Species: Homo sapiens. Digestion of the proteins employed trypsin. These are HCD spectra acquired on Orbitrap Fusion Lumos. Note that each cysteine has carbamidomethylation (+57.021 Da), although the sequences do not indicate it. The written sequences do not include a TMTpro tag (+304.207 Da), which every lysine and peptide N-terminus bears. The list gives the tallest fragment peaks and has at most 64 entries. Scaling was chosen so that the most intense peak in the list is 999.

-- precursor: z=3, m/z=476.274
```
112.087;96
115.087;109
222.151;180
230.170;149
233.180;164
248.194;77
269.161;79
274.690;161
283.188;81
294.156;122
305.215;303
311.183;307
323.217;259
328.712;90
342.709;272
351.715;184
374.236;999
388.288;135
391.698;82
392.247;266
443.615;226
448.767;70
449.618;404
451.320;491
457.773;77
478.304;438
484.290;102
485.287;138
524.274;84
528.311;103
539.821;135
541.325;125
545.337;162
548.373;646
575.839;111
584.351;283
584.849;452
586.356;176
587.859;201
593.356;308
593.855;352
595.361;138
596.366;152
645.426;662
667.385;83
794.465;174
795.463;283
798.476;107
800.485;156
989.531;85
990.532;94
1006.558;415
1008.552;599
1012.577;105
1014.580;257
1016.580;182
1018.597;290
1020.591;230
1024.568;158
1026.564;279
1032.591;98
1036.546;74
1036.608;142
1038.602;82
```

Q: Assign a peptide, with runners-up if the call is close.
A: S(+79.97)PGRPPK
Confidence: 0.99

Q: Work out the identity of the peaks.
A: {"Imm-R-17": 112.087, "y_2^2": 274.690, "intact tag": 305.215, "int. PGR": 311.183, "y_3^2": 323.217, "b_4-98^2": 342.709, "b_4^2": 391.698, "precursor-98^3": 443.615, "y_1": 451.320, "y_6^2": 478.304, "b_3-98": 528.311, "y_2": 548.373, "y_3": 645.426}

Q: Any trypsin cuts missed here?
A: There are none.